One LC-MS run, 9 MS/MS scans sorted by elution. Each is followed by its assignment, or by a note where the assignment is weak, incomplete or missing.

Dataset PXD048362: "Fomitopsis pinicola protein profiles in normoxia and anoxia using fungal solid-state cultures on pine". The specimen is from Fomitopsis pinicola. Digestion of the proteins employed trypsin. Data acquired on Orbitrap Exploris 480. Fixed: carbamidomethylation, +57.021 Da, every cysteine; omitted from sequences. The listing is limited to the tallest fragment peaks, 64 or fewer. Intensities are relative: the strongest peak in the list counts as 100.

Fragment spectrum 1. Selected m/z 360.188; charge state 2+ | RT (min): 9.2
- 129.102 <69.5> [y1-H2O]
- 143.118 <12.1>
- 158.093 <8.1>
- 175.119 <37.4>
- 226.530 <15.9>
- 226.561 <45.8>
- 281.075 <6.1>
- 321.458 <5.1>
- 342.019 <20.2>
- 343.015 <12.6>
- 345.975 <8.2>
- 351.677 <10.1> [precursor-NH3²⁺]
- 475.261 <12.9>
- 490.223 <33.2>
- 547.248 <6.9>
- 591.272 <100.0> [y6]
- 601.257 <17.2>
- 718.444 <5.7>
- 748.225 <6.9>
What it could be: {"KGDSQGK": "weak"}

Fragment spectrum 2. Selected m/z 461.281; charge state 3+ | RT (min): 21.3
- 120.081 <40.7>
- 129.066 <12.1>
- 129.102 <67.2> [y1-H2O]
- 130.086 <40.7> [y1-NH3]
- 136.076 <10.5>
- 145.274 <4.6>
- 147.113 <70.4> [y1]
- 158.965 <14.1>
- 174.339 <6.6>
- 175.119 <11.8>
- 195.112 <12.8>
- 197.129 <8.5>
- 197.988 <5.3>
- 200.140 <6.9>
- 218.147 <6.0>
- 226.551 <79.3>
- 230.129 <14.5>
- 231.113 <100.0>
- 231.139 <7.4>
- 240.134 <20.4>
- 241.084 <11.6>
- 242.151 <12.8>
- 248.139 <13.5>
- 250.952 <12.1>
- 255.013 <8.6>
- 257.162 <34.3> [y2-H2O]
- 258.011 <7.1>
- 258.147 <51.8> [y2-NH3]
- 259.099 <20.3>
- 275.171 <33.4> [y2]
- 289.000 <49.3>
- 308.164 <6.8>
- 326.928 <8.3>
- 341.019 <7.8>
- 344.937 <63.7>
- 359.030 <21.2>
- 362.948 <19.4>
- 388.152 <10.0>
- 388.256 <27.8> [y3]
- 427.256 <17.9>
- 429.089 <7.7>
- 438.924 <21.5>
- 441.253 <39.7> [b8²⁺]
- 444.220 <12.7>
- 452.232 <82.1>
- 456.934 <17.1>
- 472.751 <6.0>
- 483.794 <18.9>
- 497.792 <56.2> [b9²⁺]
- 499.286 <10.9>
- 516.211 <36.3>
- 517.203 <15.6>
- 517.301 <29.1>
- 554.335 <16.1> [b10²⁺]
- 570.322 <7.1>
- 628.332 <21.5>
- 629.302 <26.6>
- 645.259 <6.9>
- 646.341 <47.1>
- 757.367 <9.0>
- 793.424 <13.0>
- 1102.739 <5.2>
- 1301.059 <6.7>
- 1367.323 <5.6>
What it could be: {"RRAEGTPLLLQK": "strong"}
Elemental formula: C60H108N20O17; Explained intensity: 29%

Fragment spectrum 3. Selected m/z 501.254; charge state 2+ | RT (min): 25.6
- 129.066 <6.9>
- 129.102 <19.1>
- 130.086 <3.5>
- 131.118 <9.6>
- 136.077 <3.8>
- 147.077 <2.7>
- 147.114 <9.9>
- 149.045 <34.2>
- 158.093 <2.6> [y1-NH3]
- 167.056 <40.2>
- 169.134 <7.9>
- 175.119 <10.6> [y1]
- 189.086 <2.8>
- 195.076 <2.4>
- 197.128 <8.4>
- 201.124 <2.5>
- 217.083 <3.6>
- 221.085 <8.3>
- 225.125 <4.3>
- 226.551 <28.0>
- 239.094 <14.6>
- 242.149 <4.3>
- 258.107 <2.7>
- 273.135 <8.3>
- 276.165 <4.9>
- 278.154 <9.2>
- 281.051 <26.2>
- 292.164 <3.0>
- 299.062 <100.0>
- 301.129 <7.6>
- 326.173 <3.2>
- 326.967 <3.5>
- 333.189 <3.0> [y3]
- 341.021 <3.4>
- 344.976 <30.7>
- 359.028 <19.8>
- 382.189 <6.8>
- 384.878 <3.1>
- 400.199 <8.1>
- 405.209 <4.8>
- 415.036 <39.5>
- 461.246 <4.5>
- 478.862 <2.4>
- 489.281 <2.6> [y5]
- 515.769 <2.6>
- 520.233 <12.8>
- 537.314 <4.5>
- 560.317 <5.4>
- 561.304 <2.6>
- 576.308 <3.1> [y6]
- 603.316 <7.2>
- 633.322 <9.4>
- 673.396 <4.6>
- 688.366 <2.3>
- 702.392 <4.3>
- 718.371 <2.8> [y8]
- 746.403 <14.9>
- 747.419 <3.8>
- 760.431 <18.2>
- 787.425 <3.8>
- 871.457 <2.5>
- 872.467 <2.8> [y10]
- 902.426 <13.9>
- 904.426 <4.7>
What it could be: {"(+42.01)-SGPAASVGASR": "weak"}

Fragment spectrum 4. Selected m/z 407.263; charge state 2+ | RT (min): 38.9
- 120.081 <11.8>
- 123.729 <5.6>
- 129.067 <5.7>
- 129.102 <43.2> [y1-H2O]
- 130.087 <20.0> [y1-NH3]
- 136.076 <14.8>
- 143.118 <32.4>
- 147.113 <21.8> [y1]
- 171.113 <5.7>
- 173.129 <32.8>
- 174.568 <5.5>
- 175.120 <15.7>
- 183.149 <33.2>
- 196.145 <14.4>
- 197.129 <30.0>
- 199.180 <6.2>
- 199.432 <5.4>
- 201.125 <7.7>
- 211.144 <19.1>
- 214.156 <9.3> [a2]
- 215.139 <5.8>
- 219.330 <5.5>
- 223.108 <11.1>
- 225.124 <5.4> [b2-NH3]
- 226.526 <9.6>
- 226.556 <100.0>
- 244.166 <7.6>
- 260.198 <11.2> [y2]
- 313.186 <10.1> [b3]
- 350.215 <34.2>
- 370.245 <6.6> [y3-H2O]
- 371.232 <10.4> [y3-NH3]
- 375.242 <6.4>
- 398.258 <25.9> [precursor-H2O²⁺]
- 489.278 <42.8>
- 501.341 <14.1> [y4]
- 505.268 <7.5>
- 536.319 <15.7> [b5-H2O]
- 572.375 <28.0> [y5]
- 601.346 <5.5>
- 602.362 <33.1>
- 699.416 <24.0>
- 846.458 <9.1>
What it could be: {"QLALQIK": "moderate"}

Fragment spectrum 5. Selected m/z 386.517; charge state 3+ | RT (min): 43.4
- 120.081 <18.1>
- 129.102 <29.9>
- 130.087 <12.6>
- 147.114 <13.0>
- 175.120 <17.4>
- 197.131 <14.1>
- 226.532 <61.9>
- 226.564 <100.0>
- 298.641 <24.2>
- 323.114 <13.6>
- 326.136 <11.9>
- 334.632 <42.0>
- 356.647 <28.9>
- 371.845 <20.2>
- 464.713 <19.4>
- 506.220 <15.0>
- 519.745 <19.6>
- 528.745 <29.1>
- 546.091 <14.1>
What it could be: none found

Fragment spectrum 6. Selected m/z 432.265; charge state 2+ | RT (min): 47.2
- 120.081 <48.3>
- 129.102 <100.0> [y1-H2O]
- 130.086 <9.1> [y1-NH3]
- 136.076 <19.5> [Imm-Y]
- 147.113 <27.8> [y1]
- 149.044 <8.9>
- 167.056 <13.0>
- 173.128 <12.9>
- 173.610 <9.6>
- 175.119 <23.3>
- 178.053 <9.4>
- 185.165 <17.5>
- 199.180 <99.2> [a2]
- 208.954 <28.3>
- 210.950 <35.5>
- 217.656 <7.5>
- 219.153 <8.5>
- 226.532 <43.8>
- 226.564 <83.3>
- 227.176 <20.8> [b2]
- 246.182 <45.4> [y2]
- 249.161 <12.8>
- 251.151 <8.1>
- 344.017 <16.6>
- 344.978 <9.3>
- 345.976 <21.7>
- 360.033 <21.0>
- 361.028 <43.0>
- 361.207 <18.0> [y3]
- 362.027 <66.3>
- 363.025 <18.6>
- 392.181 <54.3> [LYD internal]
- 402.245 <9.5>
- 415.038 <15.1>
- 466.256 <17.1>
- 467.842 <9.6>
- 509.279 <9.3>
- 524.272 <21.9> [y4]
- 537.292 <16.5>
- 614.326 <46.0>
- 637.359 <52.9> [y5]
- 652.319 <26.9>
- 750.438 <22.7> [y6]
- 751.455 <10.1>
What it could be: {"IILYDVK": "strong"}
Elemental formula: C42H70N8O11; Explained intensity: 40%

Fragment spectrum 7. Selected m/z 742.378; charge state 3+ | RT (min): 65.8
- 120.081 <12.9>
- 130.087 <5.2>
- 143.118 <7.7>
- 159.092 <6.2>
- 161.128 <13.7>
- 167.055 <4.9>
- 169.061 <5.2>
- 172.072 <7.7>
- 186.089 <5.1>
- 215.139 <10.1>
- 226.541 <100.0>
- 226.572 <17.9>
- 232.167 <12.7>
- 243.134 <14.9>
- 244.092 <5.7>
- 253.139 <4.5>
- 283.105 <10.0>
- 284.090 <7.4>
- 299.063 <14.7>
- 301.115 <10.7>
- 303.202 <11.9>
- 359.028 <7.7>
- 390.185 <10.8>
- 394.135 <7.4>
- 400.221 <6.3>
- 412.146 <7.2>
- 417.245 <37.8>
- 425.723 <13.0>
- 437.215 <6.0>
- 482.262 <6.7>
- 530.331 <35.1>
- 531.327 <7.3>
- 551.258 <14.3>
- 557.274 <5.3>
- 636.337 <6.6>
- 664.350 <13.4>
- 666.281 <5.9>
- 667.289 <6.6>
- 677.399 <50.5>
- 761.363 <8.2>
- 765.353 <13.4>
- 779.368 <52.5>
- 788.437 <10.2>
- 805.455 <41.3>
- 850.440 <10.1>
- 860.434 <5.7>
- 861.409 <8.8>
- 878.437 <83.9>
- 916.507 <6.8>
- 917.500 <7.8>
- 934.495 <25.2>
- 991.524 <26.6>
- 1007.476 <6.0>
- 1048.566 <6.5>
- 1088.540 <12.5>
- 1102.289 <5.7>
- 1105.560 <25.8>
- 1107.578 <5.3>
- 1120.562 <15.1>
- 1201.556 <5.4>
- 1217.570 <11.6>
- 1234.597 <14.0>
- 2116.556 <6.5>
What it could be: no peptide assigned

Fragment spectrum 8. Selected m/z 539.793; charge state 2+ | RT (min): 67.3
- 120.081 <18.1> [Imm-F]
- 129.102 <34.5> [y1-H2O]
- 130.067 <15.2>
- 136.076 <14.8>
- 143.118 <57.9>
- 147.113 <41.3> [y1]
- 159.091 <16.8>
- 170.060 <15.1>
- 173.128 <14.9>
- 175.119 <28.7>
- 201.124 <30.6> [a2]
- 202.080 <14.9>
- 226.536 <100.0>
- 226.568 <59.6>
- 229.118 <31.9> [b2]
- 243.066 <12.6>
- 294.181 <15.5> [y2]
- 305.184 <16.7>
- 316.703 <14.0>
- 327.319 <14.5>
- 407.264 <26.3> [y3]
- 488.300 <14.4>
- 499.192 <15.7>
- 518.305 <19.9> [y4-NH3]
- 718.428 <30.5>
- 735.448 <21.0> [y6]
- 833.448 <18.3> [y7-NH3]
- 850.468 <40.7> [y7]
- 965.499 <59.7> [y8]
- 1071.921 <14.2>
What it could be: {"IDDSLQLFK": "strong"}
Elemental formula: C49H79N11O16; Explained intensity: 43%

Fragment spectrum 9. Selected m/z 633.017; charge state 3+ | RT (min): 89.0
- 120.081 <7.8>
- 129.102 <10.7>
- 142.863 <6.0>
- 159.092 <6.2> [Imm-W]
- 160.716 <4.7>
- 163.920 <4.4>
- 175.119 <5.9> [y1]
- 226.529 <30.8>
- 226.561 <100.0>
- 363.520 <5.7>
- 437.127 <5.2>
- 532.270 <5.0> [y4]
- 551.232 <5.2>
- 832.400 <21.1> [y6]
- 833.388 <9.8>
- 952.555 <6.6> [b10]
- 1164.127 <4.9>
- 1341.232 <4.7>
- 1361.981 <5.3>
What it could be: {"VLKPGGVVAMIWNLEDR": "strong"}
Elemental formula: C86H141N23O23S; Explained intensity: 18%